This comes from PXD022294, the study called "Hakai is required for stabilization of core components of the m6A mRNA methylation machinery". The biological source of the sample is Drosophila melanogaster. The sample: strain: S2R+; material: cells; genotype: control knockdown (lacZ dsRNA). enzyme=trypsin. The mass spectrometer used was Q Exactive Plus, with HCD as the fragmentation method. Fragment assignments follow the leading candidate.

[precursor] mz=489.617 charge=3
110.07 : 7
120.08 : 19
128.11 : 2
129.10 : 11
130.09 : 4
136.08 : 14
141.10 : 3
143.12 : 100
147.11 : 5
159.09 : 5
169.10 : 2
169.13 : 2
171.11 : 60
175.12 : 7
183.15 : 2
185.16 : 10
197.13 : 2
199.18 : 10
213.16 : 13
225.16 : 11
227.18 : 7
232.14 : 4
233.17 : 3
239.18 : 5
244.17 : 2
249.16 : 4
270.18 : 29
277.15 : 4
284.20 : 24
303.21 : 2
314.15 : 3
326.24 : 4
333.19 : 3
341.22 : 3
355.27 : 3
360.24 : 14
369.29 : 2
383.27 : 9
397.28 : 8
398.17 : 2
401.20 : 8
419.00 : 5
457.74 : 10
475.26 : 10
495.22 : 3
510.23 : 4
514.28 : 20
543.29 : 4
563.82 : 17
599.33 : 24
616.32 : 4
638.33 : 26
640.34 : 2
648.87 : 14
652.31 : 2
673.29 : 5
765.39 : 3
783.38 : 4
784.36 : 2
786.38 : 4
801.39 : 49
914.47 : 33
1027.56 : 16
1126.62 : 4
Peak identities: y1 147.11; y2 303.21; y3 360.24; y4 475.26; y5 638.33; y6 801.39; y6(2+) 401.20; y7 914.47; y7(2+) 457.74; y8 1027.56; y8(2+) 514.28; y9 1126.62; y9(2+) 563.82; y10(2+) 599.33; y11(2+) 648.87; b2 171.11; b3 270.18; b4 341.22; y1-18 129.10; y1-17 130.09; y6-18 783.38; y6-17 784.36; a2 143.12; internal-LV-28 185.16; internal-LL-28 199.18; internal-LV 213.16; internal-LL 227.18; internal-LY-28 249.16; internal-LY 277.15; internal-LVA 284.20; internal-VLL 326.24; internal-LVAV 383.27; internal-AVLL 397.28; imm(Y) 136.08
Suggested sequence: GLVAVLLYYDGRK - 99%
Modifications: none; Elemental formula: C69H111N17O18; Theoretical neutral mass: 1465.8293 Da; Intensity explained: 82%; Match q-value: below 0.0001; Taxon: Drosophila melanogaster